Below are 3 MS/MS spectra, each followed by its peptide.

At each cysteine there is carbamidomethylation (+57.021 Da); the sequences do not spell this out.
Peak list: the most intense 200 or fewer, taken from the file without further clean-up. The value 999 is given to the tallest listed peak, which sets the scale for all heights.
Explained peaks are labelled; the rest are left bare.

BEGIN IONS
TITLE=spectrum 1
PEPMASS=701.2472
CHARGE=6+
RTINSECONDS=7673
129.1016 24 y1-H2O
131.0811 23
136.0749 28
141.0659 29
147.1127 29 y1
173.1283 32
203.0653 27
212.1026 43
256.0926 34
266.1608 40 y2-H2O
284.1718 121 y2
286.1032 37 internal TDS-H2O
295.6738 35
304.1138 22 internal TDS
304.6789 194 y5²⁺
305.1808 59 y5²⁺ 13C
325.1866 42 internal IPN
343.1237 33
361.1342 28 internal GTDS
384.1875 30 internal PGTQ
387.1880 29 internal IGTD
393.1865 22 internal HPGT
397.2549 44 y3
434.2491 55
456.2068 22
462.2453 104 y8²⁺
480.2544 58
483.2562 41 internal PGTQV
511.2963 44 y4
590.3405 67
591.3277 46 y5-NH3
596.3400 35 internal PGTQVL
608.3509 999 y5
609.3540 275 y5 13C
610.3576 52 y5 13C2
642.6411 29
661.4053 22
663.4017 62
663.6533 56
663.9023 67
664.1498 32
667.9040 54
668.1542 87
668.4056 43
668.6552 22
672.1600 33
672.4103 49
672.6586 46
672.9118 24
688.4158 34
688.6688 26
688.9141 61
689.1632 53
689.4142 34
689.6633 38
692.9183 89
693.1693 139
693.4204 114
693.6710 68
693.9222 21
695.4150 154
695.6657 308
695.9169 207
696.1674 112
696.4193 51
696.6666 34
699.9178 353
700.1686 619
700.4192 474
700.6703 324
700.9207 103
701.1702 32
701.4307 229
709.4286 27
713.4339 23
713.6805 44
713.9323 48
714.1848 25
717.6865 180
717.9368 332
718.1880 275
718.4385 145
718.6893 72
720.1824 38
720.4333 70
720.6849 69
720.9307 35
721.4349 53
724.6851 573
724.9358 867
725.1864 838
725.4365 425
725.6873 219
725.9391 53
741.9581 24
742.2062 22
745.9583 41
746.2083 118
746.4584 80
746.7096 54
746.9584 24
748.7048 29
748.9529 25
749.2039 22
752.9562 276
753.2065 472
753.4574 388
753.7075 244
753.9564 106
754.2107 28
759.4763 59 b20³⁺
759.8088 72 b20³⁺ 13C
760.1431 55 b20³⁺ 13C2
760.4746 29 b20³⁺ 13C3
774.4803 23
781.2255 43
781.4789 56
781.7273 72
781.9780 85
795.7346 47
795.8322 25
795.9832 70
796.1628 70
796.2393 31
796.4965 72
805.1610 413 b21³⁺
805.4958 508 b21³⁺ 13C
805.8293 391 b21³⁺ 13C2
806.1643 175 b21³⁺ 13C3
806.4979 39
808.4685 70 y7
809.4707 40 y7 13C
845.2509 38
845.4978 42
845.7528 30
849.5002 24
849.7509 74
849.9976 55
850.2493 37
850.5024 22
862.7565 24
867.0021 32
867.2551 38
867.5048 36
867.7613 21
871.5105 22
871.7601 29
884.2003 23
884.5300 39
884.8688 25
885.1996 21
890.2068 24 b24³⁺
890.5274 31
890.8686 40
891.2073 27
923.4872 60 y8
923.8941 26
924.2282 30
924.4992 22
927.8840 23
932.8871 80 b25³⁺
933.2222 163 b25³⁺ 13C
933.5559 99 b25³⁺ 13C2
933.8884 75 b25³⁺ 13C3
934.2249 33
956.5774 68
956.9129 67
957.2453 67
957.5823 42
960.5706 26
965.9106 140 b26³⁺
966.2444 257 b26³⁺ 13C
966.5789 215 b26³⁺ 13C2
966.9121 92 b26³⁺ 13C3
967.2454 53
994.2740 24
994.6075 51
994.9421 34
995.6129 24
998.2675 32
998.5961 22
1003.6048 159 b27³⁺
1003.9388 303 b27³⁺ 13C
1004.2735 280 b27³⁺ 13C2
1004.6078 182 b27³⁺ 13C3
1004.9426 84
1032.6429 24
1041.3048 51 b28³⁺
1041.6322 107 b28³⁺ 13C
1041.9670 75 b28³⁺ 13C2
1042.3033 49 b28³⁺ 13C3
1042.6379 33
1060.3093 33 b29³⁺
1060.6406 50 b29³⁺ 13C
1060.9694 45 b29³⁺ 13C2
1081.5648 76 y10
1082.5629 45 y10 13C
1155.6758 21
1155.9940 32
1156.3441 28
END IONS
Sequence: FLSRPALPFILRLLRGLAIQHPGTQVLIGTDSIPNLHK
Confidence in the match: probable, 90%
Formula: C195H321N55O48 | Explained intensity: 34% | Cleavages seen: 15 of 37 | Order taken from the database: F1-Q20, P22-T24, S32-I33

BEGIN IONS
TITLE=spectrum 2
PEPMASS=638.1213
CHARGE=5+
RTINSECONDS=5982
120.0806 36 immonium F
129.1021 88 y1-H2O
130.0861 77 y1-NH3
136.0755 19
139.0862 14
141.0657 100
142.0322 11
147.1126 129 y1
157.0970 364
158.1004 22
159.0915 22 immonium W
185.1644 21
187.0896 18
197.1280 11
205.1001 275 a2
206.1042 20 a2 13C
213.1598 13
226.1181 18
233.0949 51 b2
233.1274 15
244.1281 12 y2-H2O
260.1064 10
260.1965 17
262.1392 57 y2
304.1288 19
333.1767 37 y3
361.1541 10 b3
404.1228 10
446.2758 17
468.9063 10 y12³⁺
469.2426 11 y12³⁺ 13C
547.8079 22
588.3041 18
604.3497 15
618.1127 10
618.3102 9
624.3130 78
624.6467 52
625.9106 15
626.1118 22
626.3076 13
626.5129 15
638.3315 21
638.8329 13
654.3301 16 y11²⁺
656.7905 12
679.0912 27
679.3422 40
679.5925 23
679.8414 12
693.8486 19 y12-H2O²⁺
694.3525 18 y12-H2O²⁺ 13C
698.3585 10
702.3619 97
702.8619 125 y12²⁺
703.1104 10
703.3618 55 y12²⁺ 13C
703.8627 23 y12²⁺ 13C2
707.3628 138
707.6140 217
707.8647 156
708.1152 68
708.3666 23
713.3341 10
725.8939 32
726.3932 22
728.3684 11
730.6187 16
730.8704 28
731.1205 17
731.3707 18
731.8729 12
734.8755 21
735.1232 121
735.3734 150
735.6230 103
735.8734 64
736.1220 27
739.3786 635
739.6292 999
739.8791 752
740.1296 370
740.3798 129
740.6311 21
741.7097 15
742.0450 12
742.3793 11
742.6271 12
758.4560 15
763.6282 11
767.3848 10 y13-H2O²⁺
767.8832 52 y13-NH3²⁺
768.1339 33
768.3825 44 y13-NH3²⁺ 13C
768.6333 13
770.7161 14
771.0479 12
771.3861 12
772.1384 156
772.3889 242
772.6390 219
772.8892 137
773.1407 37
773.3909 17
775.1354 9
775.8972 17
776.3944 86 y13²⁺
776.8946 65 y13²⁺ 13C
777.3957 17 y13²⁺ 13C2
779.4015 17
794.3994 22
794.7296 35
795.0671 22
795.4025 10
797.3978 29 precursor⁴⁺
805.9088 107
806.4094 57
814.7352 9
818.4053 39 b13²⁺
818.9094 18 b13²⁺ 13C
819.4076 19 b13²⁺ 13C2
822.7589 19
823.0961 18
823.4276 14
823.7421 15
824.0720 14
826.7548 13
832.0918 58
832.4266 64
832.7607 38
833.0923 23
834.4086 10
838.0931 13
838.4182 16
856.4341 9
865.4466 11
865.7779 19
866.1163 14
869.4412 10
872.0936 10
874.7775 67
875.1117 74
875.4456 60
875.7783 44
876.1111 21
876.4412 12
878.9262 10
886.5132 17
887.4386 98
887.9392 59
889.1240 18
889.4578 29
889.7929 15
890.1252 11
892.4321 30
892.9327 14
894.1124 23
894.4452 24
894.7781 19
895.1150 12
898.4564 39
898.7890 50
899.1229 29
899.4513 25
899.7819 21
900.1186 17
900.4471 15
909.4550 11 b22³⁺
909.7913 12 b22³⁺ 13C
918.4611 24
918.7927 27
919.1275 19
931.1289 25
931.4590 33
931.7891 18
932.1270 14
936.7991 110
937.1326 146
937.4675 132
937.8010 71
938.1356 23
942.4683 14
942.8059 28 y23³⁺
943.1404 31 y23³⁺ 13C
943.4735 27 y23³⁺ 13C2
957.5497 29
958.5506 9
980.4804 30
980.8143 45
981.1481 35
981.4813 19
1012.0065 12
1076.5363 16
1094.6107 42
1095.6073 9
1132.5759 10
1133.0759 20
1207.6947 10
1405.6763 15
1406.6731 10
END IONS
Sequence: TMQLNLSRSRWFDFPFTREEALQADK
Confidence in the match: probable, 90%
Formula: C142H216N40O42S | Explained intensity: 15% | Cleavages seen: 9 of 25 | Order taken from the database: T1-M2, L4-D13, F16-L22

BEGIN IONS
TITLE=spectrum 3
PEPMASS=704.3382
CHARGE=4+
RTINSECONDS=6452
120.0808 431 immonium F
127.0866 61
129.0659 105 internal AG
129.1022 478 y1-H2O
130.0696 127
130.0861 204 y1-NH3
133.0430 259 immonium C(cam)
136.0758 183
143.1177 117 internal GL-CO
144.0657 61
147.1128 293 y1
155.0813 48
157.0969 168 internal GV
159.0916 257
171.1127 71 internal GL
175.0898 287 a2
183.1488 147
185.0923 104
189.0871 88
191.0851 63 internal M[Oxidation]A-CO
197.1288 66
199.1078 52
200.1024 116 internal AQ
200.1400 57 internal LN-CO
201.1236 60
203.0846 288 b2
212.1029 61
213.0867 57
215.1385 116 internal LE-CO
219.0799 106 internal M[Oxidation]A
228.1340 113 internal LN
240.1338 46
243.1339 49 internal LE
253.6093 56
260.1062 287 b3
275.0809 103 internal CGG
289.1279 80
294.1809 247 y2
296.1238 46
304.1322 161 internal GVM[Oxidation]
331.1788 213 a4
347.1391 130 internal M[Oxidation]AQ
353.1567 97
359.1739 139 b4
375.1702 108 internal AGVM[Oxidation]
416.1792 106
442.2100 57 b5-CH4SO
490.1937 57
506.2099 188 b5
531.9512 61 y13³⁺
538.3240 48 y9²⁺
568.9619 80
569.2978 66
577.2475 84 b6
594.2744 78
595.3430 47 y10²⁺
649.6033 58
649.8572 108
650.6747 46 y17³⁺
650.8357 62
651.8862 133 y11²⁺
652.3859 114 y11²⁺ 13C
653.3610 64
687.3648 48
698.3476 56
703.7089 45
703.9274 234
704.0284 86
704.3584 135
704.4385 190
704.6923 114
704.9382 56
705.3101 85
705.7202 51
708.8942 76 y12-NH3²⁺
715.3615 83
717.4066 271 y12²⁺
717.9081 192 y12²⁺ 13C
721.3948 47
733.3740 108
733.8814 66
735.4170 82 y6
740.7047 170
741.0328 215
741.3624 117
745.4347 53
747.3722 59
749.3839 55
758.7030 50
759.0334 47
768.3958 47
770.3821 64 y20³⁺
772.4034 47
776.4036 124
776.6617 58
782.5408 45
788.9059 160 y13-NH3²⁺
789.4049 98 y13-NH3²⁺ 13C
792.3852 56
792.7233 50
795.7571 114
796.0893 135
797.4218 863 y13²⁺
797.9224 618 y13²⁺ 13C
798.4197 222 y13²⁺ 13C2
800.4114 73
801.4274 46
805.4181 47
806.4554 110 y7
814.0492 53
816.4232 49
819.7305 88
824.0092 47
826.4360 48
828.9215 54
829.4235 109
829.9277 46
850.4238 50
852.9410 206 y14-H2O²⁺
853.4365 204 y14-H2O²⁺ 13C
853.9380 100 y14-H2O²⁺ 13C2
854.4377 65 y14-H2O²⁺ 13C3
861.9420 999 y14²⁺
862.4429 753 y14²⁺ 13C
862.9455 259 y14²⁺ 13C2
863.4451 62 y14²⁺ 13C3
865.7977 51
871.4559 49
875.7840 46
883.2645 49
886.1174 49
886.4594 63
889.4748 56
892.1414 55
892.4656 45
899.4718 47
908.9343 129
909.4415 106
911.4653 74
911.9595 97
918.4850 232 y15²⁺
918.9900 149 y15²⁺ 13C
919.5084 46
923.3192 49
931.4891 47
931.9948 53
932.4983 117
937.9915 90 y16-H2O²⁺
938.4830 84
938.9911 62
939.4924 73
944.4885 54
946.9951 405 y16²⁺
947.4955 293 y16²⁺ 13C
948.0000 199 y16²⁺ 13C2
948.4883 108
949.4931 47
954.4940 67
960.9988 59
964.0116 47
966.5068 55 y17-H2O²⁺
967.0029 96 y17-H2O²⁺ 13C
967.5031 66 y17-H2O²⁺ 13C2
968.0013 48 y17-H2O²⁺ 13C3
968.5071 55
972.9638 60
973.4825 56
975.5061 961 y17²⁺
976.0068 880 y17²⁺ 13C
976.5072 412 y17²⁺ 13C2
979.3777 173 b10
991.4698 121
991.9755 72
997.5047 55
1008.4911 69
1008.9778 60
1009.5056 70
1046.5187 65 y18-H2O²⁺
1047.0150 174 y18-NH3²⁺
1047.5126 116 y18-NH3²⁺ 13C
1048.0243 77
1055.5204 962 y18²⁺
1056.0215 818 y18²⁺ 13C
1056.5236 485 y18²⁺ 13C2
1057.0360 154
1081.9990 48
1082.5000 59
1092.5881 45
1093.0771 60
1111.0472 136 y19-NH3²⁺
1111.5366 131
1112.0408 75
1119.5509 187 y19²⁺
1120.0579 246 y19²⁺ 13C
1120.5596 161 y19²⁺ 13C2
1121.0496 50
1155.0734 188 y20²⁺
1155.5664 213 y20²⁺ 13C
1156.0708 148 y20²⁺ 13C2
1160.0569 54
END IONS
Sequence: MAGVM[Oxidation]AQCGGLECMLNRLAGIRDFK
Confidence in the match: probable, 95%
Formula: C116H196N36O35S5 | Explained intensity: 67% | Cleavages seen: 19 of 24 | Order taken from the database: M1-A2, R17-L18, G20-D23

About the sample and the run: Peptides were generated by digestion with trypsin. Instrument: Orbitrap Exploris 480 (fragmentation by HCD).